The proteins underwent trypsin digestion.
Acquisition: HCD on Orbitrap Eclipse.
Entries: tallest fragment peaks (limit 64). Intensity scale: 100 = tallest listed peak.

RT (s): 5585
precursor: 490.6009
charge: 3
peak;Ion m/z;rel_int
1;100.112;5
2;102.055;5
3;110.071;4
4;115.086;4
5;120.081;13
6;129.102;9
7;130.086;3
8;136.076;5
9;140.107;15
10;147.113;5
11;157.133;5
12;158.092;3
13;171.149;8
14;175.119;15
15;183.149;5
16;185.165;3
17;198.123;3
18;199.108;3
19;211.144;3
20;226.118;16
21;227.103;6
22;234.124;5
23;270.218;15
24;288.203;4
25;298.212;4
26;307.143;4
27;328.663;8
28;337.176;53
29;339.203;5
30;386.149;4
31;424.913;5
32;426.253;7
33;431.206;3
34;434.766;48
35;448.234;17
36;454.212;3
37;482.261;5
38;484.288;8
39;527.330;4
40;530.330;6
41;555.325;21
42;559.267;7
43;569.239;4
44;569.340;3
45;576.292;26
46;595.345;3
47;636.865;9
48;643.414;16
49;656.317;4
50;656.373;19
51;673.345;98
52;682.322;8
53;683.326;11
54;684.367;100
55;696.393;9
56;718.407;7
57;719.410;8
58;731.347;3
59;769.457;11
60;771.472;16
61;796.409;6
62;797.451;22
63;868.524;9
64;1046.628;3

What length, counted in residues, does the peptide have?
12 residues long.

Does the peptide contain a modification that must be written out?
Yes. On the peptide: carbamidomethylation on C10.

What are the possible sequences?
  DRVLAELPQC(cam)LR: 99%

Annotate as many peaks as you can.
684.367: b6 | 673.345: y5 | 337.176: y5²⁺ | 576.292: y4 | 797.451: b7 | 555.325: b5 | 656.373: a6 | 448.234: y3 | 226.118: internal PQ | 175.119: y1 | 769.457: a7 | 328.663: y5-NH3²⁺ | 484.288: b4 | 559.267: y4-NH3 | 102.055: E immonium | 386.149: internal PQC(cam) | 656.317: y5-NH3 | 527.330: a5 | 288.203: y2 | 198.123: internal PQ-CO | 158.092: y1-NH3 | 431.206: y3-NH3
Further peaks fit a co-eluting peptide: IPQLLLER [z=2] - 211.144: b2 | 339.203: b3 | 530.330: y4 | 643.414: y5 | 771.472: y6 | 868.524: y7